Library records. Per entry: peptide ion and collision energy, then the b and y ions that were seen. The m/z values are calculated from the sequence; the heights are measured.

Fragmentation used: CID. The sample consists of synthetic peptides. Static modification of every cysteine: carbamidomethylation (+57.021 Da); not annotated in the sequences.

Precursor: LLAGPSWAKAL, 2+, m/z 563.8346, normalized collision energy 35
203.139:13% y2
227.175:34% b2
294.679:2% y5++
298.213:11% b3
331.234:18% y3
355.234:9% b4
386.721:11% y7++
402.271:16% y4
415.232:8% y8++
450.751:37% y9++
452.287:3% b5
462.769:8% b9++
498.287:74% b10++
507.293:23% y10++
539.319:6% b6
588.350:7% y5
675.382:4% y6
725.398:14% b7
772.435:35% y7
796.435:21% b8
829.457:44% y8
900.494:100% y9
924.530:24% b9
995.567:24% b10
1013.578:4% y10

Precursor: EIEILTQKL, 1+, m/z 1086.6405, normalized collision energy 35
372.177:23% b3
388.255:7% y3
485.261:62% b4
489.303:57% y4
598.345:55% b5
602.387:38% y5
699.392:55% b6
715.471:68% y6
827.451:54% b7
844.514:31% y7
955.546:100% b8
957.598:31% y8

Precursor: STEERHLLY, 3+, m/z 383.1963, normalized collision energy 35
182.081:50% y1
189.087:11% b2
295.165:7% y2
351.208:2% y5++
415.730:7% y6++
427.212:24% b7++
480.251:100% y7++
483.754:72% b8++
530.775:20% y8++

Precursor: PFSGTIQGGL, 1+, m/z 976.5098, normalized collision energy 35
332.160:7% b3
374.203:11% y4
389.182:9% b4
487.287:15% y5
490.230:21% b5
588.335:5% y6
603.314:55% b6
645.357:11% y7
731.372:100% b7
732.389:54% y8
788.394:21% b8
845.415:29% b9
879.457:14% y9

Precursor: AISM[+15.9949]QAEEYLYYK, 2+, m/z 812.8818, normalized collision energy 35
310.176:13% y2
419.196:3% b4
473.239:31% y3
547.254:6% b5
586.324:16% y4
603.787:3% y9++
618.292:8% b6
677.305:17% y10++
720.821:100% y11++
747.334:7% b7
749.387:17% y5
777.363:4% y12++
876.377:7% b8
878.429:17% y6
1007.472:34% y7
1039.440:12% b9
1078.509:34% y8
1152.524:21% b10
1206.568:26% y9
1315.588:18% b11
1353.603:4% y10
1440.635:14% y11
1478.651:7% b12

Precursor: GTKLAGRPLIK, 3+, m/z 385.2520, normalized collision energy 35
130.602:18% y2++
147.113:23% y1
159.076:7% b2
260.197:2% y2
287.171:2% b3
313.721:1% y5++
342.711:16% b7++
373.281:35% y3
377.750:23% y7++
400.255:10% b4
434.292:75% y8++
447.780:33% b9++
470.334:10% y4
471.293:9% b5
498.340:51% y9++
504.322:100% b10++
528.314:1% b6
548.864:2% y10++
626.435:3% y5
683.456:2% y6
684.415:5% b7
754.493:4% y7
867.577:3% y8
894.552:4% b9

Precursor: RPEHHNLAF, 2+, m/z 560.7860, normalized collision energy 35
166.086:1% y1
254.161:4% b2
329.164:1% b5++
383.204:3% b3
386.186:29% b6++
434.209:5% y7++
442.728:70% b7++
464.250:9% y4
478.246:100% b8++
482.735:4% y8++
520.263:8% b4
601.309:5% y5
657.322:9% b5
738.368:3% y6
771.365:3% b6
867.411:1% y7
884.449:2% b7